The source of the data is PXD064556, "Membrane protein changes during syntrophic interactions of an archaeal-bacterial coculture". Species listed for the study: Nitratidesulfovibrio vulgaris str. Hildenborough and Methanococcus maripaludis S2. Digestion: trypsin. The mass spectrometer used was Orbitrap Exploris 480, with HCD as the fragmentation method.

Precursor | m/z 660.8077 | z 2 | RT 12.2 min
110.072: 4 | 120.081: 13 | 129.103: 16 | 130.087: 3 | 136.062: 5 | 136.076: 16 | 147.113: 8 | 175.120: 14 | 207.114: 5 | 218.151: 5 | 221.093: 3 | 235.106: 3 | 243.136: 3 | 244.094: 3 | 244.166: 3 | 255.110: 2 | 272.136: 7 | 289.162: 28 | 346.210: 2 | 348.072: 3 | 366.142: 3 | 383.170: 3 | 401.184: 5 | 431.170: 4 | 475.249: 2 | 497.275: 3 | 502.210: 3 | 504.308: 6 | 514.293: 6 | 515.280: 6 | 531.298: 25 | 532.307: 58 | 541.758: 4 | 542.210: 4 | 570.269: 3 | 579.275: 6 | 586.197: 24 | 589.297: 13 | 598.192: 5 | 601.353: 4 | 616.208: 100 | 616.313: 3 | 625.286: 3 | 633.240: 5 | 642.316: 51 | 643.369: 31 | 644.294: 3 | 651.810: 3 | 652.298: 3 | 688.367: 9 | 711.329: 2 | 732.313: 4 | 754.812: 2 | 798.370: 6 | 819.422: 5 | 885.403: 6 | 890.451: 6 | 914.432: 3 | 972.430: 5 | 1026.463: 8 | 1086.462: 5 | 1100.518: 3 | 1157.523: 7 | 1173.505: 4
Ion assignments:
mz,ion
110.07,imm H
129.10,y1-H2O
130.09,y1-NH3
136.08,imm Y
147.11,y1
218.15,y2
221.09,b2
346.21,y3
475.25,y4
541.76,y10-H2O^2+
570.27,y11-H2O^2+
579.28,y11^2+
589.30,y5
633.24,b6
651.81,p-H2O^2+
652.30,p-NH3^2+
688.37,y6
732.31,b7
1026.46,y9-NH3
1100.52,y10
1157.52,y11
Candidate: YGGHAM(+15.99)VNEQAK, probability 55%; YGGH(+15.99)AMVNEQAK, probability 45%
From protein: Acetylglutamate kinase (argB, Q6M154)
Protein's organism: Methanococcus maripaludis
Precursor neutral mass: 1319.601 Da